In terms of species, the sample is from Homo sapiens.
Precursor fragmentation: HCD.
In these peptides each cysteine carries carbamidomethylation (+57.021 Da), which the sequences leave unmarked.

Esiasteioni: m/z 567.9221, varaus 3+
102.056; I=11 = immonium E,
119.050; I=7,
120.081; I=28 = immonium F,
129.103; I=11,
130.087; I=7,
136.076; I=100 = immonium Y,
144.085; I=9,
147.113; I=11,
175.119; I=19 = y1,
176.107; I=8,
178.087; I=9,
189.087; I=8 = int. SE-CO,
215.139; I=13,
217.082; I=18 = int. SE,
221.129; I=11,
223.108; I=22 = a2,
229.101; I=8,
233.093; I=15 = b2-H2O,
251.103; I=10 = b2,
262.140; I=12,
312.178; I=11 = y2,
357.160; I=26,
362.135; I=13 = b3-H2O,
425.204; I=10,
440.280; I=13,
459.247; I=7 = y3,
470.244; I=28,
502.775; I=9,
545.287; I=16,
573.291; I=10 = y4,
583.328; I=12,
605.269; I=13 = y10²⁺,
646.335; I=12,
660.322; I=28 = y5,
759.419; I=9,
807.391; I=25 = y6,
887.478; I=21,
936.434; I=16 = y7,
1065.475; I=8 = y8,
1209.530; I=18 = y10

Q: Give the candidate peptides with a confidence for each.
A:
#1 YSEIGSEEFSNFHR (0.99)

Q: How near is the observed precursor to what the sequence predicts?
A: We calculate m/z 567.9216, so the error is +0.8 ppm.

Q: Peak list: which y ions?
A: y1, y2, y3, y4, y5, y6, y7, y8 and y10.